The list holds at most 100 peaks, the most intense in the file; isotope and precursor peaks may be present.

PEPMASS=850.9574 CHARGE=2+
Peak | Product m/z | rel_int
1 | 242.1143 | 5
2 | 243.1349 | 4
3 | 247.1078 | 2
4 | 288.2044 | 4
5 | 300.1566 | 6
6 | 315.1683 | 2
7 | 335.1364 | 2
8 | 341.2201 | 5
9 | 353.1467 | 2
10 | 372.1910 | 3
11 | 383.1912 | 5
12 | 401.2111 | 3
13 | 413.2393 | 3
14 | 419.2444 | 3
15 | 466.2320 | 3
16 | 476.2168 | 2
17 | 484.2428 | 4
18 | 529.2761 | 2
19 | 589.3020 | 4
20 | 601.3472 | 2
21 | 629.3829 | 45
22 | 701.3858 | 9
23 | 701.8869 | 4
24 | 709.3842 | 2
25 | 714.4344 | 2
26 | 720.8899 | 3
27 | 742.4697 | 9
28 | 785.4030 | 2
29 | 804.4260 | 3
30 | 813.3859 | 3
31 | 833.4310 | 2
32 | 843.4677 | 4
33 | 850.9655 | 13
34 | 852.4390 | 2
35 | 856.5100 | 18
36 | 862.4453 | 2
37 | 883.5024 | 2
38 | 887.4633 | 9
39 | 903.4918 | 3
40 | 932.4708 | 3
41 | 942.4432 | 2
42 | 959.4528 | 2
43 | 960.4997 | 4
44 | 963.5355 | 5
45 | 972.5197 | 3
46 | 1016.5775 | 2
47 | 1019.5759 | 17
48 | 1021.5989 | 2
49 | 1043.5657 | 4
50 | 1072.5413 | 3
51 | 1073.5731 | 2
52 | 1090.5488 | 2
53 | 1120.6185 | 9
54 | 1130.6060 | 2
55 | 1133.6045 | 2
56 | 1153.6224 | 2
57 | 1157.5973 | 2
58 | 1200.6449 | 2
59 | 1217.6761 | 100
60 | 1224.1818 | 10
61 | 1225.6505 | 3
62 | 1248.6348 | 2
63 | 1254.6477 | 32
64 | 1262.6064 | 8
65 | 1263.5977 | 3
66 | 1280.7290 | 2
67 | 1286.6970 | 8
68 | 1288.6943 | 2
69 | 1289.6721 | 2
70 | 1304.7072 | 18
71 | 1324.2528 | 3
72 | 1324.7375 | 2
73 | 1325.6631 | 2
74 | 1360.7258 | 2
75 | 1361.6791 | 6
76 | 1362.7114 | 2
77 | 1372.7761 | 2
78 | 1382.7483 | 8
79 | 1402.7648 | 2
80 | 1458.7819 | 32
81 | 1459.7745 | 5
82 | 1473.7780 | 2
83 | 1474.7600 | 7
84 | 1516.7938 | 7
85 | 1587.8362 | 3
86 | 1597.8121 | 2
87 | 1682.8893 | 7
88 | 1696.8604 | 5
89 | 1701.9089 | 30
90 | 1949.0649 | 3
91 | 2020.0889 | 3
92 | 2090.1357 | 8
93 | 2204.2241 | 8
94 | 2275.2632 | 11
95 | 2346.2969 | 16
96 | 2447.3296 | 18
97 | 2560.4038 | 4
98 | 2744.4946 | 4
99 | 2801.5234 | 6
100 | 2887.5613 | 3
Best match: LEGPSPTYNIPLMLR
Probability correct: 0.99
Molecular formula: C77H125N19O22S
Bond coverage: 12 of 14
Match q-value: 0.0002
Species: Streptomyces rimosus
Stretches of unproven order: P11-L12, L14-R15
Peaks accounted for: 288.20 [y2], 419.24 [y3], 629.38 [y5], 742.47 [y6], 856.51 [y7], 1019.58 [y8], 1120.62 [y9], 1217.68 [y10], 1304.71 [y11], 701.39 [y12++], 1458.78 [y13], 1587.84 [y14], 243.13 [b2], 300.16 [b3], 484.24 [b5], 959.45 [b9], 1072.54 [b10], 1200.64 [y10-NH3], 1286.70 [y11-H2O], 720.89 [y13-H2O++], 466.23 [b5-H2O], 242.11 [int GPS], 383.19 [int PSPT], 476.22 [int PTYN], 589.30 [int PTYNI], 701.89 [y12++ isotope], 1459.77 [y13 isotope]

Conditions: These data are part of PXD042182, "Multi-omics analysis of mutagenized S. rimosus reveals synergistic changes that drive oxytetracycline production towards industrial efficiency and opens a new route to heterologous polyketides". Species: Streptomyces rimosus subsp. rimosus. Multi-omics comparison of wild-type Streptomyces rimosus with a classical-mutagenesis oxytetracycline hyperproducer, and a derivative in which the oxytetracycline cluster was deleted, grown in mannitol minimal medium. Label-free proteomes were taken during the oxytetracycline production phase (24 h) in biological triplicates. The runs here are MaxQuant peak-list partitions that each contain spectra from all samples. Sample details: material: cells. The protease here was trypsin. Acquired on Q Exactive HF. These are deconvoluted peaks, so an ion of higher charge, the precursor included, can appear at its 1+ m/z.